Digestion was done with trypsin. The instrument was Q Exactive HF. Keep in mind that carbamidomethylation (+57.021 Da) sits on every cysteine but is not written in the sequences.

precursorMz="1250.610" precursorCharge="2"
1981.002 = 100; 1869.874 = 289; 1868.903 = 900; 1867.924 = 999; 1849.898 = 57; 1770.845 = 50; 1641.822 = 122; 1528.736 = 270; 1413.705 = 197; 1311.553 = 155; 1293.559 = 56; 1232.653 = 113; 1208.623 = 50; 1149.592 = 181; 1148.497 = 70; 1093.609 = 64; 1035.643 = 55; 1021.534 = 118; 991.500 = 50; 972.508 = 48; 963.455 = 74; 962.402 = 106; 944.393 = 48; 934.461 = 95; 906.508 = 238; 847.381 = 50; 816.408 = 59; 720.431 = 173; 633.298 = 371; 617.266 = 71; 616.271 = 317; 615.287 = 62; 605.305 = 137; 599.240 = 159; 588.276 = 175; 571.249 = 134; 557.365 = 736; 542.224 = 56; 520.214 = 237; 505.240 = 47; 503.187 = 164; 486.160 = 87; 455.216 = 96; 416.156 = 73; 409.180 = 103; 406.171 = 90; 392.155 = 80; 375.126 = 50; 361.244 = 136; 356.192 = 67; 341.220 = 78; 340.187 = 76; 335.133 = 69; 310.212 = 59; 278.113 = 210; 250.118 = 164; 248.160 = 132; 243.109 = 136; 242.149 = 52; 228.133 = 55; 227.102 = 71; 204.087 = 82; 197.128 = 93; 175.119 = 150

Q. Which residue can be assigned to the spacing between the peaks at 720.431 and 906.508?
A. That is a gap of 186.077, so it matches tryptophan (W) (residue mass 186.079).

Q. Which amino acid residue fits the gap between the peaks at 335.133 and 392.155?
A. With a residue mass of 57.021, glycine (G) matches the gap of 57.022.

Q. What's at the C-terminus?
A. It is lysine (K).

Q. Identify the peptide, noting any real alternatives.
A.
- NYGGQLPEIDYTGADWYPVITK (prob. 99%)

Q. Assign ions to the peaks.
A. internal-PV = 197.13, internal-PE = 227.10, internal-QL = 242.15, internal-GGQ = 243.11, y2 = 248.16, a2 = 250.12, b2 = 278.11, internal-PVI = 310.21, b3 = 335.13, internal-LPE = 340.19, internal-GGQL = 356.19, y3 = 361.24, b4-NH3 = 375.13, b4 = 392.16, internal-YGGQ = 406.17, internal-PEID = 455.22, b5-NH3 = 503.19, b5 = 520.21, y5 = 557.37, a6 = 605.31, b6-H2O = 615.29, b6-NH3 = 616.27, b6 = 633.30, y6 = 720.43, y7 = 906.51, y16++ = 934.46, y8 = 1021.53, y10 = 1149.59, y12 = 1413.71, y13 = 1528.74, y14 = 1641.82, y15 = 1770.85, y16-H2O = 1849.90, y16 = 1867.92, y17 = 1981.00

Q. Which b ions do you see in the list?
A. b2, b3, b4, b5 and b6.

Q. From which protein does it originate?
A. CRAL-TRIO domain-containing protein (A0A7M7QIM4), residues 250 to 271.

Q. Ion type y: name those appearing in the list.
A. y2, y3, y5, y6, y7, y8, y10, y12, y13, y14, y15, y16 and y17.

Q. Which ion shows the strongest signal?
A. m/z 1867.924 corresponds to y16, i.e. the last 16 residues (PEIDYTGADWYPVITK), charge 1+.